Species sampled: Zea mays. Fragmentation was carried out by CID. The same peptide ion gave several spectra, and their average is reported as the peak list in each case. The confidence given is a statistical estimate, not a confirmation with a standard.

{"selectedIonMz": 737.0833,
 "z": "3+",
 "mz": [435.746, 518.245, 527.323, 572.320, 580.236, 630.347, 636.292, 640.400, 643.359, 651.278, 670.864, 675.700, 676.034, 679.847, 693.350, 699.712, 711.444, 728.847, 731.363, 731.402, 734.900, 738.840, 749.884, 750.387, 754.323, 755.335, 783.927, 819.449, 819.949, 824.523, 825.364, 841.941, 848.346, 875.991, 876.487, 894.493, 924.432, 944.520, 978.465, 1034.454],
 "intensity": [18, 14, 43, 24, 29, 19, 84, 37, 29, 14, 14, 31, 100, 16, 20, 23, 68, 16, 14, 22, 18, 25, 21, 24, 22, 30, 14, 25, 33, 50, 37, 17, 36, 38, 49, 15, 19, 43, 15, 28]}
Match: IAHHIAVQYGTGHLALGPVVR (prob. 90%)
Elemental formula: C101H161N31O25; Intensity explained: 51%; Bonds covered: 10 of 20; Order taken from the database: I1-A2, V7-Q8, Y9-H13, G17-R21
What each peak is:
mz,ion
435.746,b8²⁺
527.323,y5
572.320,b5
640.400,y6
643.359,b6
675.700,y19³⁺
693.350,b13²⁺
711.444,y7
731.402,prec-NH3³⁺
749.884,b14²⁺
750.387,b14²⁺ isotope
783.927,y15²⁺
819.449,y16²⁺
819.949,y16²⁺ isotope
824.523,y8
841.941,b16²⁺
875.991,y17²⁺
876.487,y17²⁺ isotope
944.520,y18²⁺